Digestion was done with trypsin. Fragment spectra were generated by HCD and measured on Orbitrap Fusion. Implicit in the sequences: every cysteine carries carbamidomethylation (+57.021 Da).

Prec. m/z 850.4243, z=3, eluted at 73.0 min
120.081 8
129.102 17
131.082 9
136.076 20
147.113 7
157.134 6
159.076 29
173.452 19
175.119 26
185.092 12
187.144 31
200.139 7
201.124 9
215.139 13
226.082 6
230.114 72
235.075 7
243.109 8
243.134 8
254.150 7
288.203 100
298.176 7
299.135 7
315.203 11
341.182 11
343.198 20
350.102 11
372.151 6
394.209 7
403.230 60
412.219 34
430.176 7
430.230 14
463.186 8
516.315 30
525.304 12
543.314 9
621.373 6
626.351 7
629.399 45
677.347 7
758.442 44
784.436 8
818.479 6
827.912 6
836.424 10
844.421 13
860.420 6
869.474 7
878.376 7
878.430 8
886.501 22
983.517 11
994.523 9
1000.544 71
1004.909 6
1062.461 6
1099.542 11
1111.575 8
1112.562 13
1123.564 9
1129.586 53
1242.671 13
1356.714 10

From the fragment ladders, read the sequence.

For precursor m/z 850.4243 and charge 3+: neutral mass 2548.251 Da.

y series, C-terminal residue first, counted from water plus a proton (19.018):
y1 175.119: +156.101 = R
y2 288.203: +113.084 = L/I
y3 403.230: +115.027 = D
y4 516.315: +113.085 = L/I
y5 629.399: +113.084 = L/I
y6 758.442: +129.043 = E
y7 886.501: +128.059 = Q
y8 1000.544: +114.043 = N
y9 1129.586: +129.042 = E
y10 1242.671: +113.085 = L/I
y11 1356.714: +114.043 = N
Final y -> MH+: 1192.54 = an unread stretch

Reading the b ions from the N-terminus, with a proton (1.007) as the start:
b2 159.076: +158.069 = possibly A + S, or G + T (order not shown)
b3 230.114: +71.038 = A
b4 343.198: +113.084 = L/I
b5 430.230: +87.032 = S
b6 543.314: +113.084 = L/I
b(n) 878.430: +335.116 = an unread stretch

Between the cleavages of b 878.430 and y 1356.714, by the precursor mass: 315.12 = possibly E + W (order not shown)

What the steps support is <gap 158.069>ALSL<gap 335.116><gap 315.12>NLENQELLDLR; they leave the rest open. I and L are not distinguished.

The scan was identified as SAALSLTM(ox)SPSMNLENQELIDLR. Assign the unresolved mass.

- SA: calculated 158.069, observed 158.069
- TM(ox)S: calculated 335.115, observed 335.116
- PSM: calculated 315.125, observed 315.12
Total: 2548.251 Da calculated, 2548.251 Da from the precursor.

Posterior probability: 95%
Peak annotations:
- 131.082: a2
- 159.076: b2
- 175.119: y1
- 185.092: internal SP
- 187.144: internal LT-CO
- 201.124: internal LS
- 215.139: internal LT
- 230.114: b3
- 243.109: internal NQ
- 243.134: internal LE
- 288.203: y2
- 315.203: y5++
- 343.198: b4
- 372.151: internal ENQ
- 403.230: y3
- 412.219: b5-H2O
- 430.176: internal PSMN
- 430.230: b5
- 516.315: y4
- 525.304: b6-H2O
- 543.314: b6
- 626.351: b7-H2O
- 629.399: y5
- 758.442: y6
- 827.912: y14-NH3++
- 836.424: y14++
- 844.421: p-H2O+++
- 860.420: b9-H2O
- 869.474: y7-NH3
- 878.430: b9
- 886.501: y7
- 983.517: y8-NH3
- 1000.544: y8
- 1111.575: y9-H2O
- 1112.562: y9-NH3
- 1129.586: y9
- 1242.671: y10
- 1356.714: y11
Likely co-fragmented peptide: M(ox)SDLLEGFLGTSVEGK, charge 2, m/z 849.92; its peaks: y1 147.113, b2 235.075, b3 350.102, b4 463.186, y7 677.347, y10 994.523, y11 1123.564